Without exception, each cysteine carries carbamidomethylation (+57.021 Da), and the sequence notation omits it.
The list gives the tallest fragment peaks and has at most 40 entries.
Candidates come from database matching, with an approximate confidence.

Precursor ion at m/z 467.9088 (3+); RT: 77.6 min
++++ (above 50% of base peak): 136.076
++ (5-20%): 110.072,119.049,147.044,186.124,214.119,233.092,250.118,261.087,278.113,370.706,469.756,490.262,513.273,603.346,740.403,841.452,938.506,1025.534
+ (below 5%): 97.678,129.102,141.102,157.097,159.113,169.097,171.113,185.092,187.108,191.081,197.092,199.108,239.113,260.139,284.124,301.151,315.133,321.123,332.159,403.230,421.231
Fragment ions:
* 403.23 = y_3
* 490.26 = y_4
* 603.35 = y_5
* 740.40 = y_6
* 370.71 = y_6++
* 841.45 = y_7
* 421.23 = y_7++
* 938.51 = y_8
* 469.76 = y_8++
* 1025.53 = y_9
* 513.27 = y_9++
* 278.11 = b_2
* 261.09 = b_2-NH3
* 250.12 = a_2
* 157.10 = int. SP-CO
* 159.11 = int. VS-CO
* 169.10 = int. VS-H2O
* 171.11 = int. PT-CO
* 185.09 = int. SP
* 186.12 = int. NV-CO
* 187.11 = int. VS
* 199.11 = int. PT
* 214.12 = int. NV
* 239.11 = int. TH
* 301.15 = int. NVS
* 110.07 = H immonium
* 136.08 = Y immonium
Proposed peptide: YNVSPTHLSLRD 99%
Elemental formula: C61H96N18O20
Bonds covered: 8 of 11
Protein: Uncharacterized protein (LtaPh_1802151, A0A640KF99)
Protein positions: 107-118
Order taken from the database: Y1-N2, L10-D12

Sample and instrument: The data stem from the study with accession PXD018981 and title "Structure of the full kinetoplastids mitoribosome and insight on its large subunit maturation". Organisms in this study: Leishmania tarentolae and Trypanosoma cruzi cruzi. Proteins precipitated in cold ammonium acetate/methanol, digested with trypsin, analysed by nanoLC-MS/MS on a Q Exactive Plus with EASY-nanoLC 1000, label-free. For digestion, trypsin was used. Ion dissociation was performed by HCD.